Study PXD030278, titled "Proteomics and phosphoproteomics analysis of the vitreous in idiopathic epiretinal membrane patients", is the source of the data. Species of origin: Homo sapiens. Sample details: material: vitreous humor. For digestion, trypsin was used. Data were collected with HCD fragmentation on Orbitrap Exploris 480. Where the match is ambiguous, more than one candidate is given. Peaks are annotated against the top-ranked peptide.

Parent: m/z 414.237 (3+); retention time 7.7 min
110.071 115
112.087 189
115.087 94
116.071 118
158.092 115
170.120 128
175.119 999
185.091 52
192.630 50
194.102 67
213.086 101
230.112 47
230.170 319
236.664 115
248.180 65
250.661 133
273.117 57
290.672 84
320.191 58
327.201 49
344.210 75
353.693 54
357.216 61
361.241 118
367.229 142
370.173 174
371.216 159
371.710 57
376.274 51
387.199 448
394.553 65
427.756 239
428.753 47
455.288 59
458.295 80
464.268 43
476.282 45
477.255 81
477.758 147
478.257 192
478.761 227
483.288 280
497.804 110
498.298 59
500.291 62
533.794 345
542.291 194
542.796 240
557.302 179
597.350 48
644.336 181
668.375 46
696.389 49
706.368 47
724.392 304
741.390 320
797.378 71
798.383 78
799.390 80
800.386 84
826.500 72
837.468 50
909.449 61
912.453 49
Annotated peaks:
y1 +R	175.12
y3 +PD	387.20
y3++	194.10
y5 +GI	557.30
y6 +S	644.34
y7 +P	741.39
b1 +(tmt)-N	344.21
b2++ +R	250.66
b5++ +PSG	371.22
b6++ +I	427.76
b7++ +P	476.28
b8++ +D	533.79
y1-NH3	158.09
y2-NH3	273.12
y3-NH3	370.17
b2-NH3	483.29
b3-NH3++	290.67
b5-NH3	724.39
int. PS	185.09
int. PD	213.09
imm R-NH3	112.09
cleaved tag	230.17
Potential peptides:
- (tmt)-NRPSGIPDR (0.99)
Bond coverage: 8 of 8; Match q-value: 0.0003; Precursor neutral mass: 1239.689 Da